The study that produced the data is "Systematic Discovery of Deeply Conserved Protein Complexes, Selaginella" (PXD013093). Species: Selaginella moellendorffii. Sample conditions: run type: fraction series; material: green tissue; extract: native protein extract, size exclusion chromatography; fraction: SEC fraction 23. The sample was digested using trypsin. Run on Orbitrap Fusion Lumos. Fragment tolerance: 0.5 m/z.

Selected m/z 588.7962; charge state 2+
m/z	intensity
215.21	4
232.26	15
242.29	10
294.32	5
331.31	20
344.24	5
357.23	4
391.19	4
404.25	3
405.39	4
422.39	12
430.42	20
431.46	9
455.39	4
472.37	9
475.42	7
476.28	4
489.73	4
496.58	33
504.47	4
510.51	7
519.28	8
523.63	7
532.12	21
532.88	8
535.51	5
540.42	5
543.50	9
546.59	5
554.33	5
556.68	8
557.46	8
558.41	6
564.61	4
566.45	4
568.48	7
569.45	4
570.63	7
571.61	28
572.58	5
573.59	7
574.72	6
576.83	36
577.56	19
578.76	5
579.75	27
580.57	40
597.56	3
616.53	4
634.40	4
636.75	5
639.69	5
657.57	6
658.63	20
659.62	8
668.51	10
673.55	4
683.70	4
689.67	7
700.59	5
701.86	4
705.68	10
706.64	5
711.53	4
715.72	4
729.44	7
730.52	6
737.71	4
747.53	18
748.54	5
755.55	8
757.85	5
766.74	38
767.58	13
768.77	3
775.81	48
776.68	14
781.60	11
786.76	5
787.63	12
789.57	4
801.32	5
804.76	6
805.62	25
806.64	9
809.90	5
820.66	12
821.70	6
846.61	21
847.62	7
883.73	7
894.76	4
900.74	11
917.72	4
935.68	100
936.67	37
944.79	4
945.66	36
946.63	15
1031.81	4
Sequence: GGAWM[Oxidation]DIVVGR
Match probability: 99%
Lower-ranked matches: n/a
Theoretical neutral mass: 1175.5757 Da
Error: +1.8 ppm
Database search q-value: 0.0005
Precursor neutral mass: 1175.578 Da
Order not shown by the fragments: G10-R11
Peaks accounted for: 232.26 (y2), 331.31 (y3), 430.42 (y4), 496.58 (y8^2+), 532.12 (y9^2+), 543.50 (y5), 634.40 (b6), 658.63 (y6), 659.62 (y6 iso1), 729.44 (b7-H2O), 747.53 (b7), 748.54 (b7 iso1), 787.63 (y7-H2O), 805.62 (y7), 806.64 (y7 iso1), 846.61 (b8), 847.62 (b8 iso1), 945.66 (b9), 946.63 (b9 iso1)